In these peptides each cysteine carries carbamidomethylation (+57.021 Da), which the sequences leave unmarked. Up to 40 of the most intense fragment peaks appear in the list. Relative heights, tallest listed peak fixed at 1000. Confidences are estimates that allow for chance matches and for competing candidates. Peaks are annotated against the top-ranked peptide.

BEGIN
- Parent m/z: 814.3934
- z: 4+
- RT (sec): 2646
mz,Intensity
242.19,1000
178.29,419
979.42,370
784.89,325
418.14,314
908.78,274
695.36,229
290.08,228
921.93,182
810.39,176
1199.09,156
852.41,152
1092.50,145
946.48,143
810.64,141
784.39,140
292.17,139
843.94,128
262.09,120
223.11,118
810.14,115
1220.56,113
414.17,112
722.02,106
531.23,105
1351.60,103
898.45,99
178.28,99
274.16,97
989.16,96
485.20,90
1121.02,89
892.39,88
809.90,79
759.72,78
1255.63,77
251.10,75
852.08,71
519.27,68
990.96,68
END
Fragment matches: y8 = 979.42; b3 = 418.14; y24+++ = 908.78; b2 = 290.08; y16++ = 921.93; parent-NH3++++ M+1 = 810.39; y22+++ M+1 = 852.41; y9 = 1092.50; y25+++ = 946.48; parent-NH3++++ M+2 = 810.64; a2 = 262.09; parent-NH3++++ = 810.14; y10 = 1220.56; b4 = 531.23; y11 = 1351.60; y26+++ = 989.16; y19++ = 1121.02; y7 = 892.39; parent-H2O++++ = 809.90; y22+++ = 852.08; y4 = 519.27
Interpretation: CEQLGLSLLNFHPGSHLMQISEEDCLAR
ID confidence: 90%
Modified residues: only the fixed ones
Formula: C138H220N40O45S3
Intensity explained: 47%
Bond coverage: 12 of 27
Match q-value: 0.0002
From protein: Probable endonuclease 4 (nfo, P0A6C2)
Taxon: Escherichia coli
Measured neutral mass: 3253.544 Da
Residues whose order the peaks leave open: C1-E2, G5-L6, S7-L9, N10-H12, P13-L17, E22-D24, C25-R28

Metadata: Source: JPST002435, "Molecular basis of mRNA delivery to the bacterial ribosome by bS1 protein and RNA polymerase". Species: Escherichia coli. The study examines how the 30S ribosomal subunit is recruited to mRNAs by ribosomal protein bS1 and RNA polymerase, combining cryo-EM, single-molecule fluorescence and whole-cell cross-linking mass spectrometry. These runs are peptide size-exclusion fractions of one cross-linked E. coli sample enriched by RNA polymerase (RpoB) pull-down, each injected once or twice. Sample details: fraction: peptide SEC fraction 6. Enzyme used for proteolysis: trypsin. Acquisition details: instrument Orbitrap Fusion Lumos, fragmentation HCD.